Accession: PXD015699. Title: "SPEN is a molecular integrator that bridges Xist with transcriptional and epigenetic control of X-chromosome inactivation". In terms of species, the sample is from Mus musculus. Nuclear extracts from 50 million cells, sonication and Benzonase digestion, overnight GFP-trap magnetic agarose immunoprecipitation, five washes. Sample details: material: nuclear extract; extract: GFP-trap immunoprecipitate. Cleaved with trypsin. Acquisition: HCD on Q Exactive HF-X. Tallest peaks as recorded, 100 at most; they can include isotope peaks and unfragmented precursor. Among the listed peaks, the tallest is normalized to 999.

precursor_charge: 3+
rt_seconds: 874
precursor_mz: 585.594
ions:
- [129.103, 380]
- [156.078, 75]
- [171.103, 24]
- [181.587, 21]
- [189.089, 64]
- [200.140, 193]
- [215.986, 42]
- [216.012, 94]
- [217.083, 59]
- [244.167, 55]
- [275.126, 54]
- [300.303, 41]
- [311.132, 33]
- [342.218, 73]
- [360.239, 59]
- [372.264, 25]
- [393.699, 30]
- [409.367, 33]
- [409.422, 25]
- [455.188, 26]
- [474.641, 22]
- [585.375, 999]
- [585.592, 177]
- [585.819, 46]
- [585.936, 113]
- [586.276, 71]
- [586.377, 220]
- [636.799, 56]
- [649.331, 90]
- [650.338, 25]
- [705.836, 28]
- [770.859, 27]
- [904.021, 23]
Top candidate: SEEHNDKEHSSDKGR - good
Modifications: none
Chemical formula: C68H107N25O30
Matched intensity: 12%
Backbone bonds with an ion: 5 of 14
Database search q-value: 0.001
Source protein: Arginine/serine-rich coiled-coil protein 2 (Rsrc2, A2RTL5)
Position in protein: 26-40
Organism: Mus musculus
Neutral mass: 1753.760 Da
Identified fragments:
mz,ion
189.089,a2
217.083,b2
360.239,y3
393.699,y7++
636.799,y11++
649.331,y6
650.338,y6 M+1